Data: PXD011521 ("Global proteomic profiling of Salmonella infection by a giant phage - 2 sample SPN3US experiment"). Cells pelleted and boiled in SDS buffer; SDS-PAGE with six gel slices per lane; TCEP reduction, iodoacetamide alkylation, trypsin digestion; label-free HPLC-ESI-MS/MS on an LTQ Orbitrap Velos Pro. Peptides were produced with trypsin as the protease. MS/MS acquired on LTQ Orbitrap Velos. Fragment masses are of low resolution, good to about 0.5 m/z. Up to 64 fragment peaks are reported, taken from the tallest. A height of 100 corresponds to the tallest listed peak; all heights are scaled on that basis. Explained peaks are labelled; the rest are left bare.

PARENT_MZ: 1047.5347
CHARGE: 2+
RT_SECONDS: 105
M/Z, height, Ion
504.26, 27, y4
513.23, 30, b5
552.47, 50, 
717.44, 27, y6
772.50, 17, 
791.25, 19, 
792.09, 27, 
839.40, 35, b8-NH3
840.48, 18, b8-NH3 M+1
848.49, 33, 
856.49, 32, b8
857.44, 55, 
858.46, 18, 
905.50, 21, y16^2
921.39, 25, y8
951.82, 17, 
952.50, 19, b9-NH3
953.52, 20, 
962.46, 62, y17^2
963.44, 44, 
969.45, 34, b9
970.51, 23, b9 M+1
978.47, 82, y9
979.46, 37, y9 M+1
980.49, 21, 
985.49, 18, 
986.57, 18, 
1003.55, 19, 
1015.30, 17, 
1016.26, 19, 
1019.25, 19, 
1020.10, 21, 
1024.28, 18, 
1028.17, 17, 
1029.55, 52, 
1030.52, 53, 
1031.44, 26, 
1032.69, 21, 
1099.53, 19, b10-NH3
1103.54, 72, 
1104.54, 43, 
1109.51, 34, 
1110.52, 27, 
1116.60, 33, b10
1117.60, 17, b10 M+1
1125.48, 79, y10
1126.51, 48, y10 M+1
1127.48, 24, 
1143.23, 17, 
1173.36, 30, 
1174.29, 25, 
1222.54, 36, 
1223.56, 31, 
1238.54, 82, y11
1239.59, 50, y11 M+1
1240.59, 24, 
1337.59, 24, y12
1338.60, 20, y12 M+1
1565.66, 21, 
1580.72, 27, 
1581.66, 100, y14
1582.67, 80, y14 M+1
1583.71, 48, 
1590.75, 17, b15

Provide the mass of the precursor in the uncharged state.
2093.055 Da; that is (m/z − 1.00728) times 2.

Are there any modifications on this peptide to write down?
Yes. Mods: oxidation on M13.

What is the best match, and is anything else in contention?
VANDLPFVLFGGM[Oxidation]NVLESR
Est. probability: 0.99

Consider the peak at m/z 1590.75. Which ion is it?
m/z: 1590.75 | Ion: b15 | Description: the first 15 residues (VANDLPFVLFGGMNV), charge 1+

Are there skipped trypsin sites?
Zero.